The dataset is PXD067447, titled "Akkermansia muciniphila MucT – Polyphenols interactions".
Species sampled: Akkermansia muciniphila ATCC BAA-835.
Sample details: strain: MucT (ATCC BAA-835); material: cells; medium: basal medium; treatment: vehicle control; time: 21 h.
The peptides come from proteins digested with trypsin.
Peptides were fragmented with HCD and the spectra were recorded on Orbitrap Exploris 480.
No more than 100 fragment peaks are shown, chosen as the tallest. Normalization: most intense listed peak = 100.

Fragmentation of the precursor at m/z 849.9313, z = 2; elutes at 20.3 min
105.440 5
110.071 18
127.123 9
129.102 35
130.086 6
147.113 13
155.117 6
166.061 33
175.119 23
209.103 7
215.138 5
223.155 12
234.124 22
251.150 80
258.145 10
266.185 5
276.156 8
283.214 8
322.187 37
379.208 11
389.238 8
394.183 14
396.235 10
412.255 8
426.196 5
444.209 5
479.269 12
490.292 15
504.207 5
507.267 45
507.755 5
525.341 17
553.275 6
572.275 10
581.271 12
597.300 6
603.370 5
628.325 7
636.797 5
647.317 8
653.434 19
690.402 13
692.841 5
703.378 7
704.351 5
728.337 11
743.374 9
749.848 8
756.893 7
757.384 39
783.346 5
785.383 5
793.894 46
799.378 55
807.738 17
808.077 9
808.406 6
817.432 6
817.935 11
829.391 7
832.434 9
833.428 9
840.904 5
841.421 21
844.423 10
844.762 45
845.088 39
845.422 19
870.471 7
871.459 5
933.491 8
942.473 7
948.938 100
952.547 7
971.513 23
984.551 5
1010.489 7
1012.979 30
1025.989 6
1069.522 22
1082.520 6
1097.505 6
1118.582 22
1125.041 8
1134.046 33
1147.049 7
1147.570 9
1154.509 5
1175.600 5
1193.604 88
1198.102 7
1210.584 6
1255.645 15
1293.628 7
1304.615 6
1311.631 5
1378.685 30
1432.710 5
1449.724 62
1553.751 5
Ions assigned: 175.119 = y1 +R; 757.384 = y6; 870.471 = y7 +L; 971.513 = y8 +T; 1118.582 = y9 +F; 1255.645 = y10 +H; 628.325 = y10++; 692.841 = y11++ +E; 756.893 = y12++ +K; 444.209 = b4; 581.271 = b5 +H; 728.337 = b6 +F; 829.391 = b7 +T; 942.473 = b8 +L; 426.196 = b4-H2O; 553.275 = a5; 841.421 = precursor-NH3++; 110.071 = Imm-H
Candidates: {"ADKEHFTLPEQVER": "confident, 99%"}
PTMs: none; Molecular formula: C74H115N21O25; Monoisotopic mass: 1697.8373 Da; Precursor error: +6.3 ppm; Explained intensity: 15%; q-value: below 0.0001; From protein: 2-C-methyl-D-erythritol 4-phosphate cytidylyltransferase (Amuc_0068, B2ULC4); Location: 139-152; Organism: Akkermansia muciniphila; Precursor neutral mass: 1697.848 Da; Order taken from the database: A1-D2, P9-E13